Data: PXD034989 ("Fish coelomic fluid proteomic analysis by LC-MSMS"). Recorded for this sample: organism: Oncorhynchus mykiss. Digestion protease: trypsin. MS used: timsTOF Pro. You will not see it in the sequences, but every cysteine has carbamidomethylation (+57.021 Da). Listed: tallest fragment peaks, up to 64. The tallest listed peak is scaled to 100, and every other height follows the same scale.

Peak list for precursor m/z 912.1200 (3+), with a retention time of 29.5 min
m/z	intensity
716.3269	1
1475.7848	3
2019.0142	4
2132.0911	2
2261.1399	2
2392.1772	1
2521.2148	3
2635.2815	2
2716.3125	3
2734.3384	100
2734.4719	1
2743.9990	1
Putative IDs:
1. VNEMEISNDNLPYKDPSGSIKIDR: 90%
PTMs: none; Theoretical neutral mass: 2733.3280 Da; Precursor mass error: +3.7 ppm; Intensity explained: 95%; Backbone bonds with an ion: 7 of 23; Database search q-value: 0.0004; Order not fixed by the main ion series: S7-L11, P12-R24
Peak labels: y_13 = 1475.7848, y_18 = 2019.0142, y_19 = 2132.0911, y_20 = 2261.1399, y_21 = 2392.1772, y_22 = 2521.2148, y_23 = 2635.2815, b_6 = 716.3269, prec = 2734.3384